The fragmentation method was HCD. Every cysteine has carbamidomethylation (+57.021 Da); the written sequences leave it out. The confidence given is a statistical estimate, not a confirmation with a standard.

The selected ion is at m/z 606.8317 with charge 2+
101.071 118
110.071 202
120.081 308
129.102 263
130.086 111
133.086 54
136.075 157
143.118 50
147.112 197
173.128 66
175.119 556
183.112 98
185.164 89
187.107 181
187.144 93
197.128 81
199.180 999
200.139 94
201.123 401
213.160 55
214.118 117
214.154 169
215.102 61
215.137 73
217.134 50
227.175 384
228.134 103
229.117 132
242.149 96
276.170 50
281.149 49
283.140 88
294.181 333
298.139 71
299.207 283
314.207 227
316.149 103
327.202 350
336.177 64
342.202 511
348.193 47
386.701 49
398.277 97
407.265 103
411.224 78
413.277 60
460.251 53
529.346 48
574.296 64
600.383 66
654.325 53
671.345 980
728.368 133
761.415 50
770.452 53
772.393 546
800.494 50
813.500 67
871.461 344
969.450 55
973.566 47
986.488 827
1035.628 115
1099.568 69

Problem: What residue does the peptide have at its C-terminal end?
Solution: Arginine, written R.

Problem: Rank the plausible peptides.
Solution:
  LLDVTPNAVDR	99%

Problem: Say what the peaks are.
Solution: [(199.18, "a2"), (671.35, "y6"), (986.49, "y9"), (175.12, "y1"), (772.39, "y7"), (342.20, "b3"), (201.12, "int VT"), (227.18, "b2"), (871.46, "y8"), (314.21, "a3"), (187.11, "int DV-CO"), (229.12, "int LD"), (316.15, "int DVT"), (183.11, "int VT-H2O"), (283.14, "int PNA"), (298.14, "int DVT-H2O"), (1099.57, "y10"), (173.13, "int VT-CO"), (574.30, "y5"), (336.18, "y6 2+"), (215.10, "int DV"), (654.33, "y6-NH3"), (460.25, "y4"), (386.70, "y7 2+")]

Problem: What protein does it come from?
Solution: Tight junction protein 1 (TJP1, Q07157), residues 705 to 715.